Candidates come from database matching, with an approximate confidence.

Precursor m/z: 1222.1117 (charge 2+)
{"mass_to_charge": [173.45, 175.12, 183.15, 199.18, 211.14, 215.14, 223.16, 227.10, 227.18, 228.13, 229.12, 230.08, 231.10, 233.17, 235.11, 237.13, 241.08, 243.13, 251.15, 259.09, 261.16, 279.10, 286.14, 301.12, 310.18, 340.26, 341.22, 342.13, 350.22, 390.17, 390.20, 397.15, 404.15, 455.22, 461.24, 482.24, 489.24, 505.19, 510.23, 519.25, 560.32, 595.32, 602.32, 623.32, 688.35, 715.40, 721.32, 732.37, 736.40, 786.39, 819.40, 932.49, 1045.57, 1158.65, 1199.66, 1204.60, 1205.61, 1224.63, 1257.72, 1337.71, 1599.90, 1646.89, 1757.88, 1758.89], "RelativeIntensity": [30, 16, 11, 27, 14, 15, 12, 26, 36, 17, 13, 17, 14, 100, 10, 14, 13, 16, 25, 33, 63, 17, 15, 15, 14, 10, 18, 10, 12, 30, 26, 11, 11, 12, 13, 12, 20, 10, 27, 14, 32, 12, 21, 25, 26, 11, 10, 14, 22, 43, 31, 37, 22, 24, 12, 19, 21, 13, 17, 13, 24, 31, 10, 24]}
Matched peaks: a2 (233.17); b2 (261.16); y2 (310.18); int. LIL (340.26); int. DPE (342.13); int. PEY (390.17); b3 (390.20); int. SGDH (397.15); int. PEYV (489.24); int. EYDP (505.19); b4 (519.25); y4 (560.32); int. PEYVL (602.32); int. PEYVLI (715.40); y6 (732.37); y7 (819.40); y8 (932.49); y9 (1045.57); y10 (1158.65); y11 (1257.72); y14 (1646.89)
Assignment: FIEEYDPEYVLILSGDHIYK
Assignment confidence: 99%
Explained intensity: 41%
From protein: Glucose-1-phosphate adenylyltransferase (glgC, Q8RF63)
Residues: 116-135
Organism: Fusobacterium nucleatum
Measured neutral mass: 2442.209 Da

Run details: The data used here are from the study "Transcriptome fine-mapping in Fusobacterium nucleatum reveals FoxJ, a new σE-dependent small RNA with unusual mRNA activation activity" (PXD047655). The biological material was derived from Fusobacterium nucleatum subsp. nucleatum ATCC 23726. Recorded for this sample: strain: ATCC 23726; material: cells; genome: NZ_CP028109.1. Peptides were produced with trypsin as the protease. MS instrument: Orbitrap Fusion | fragmentation: HCD.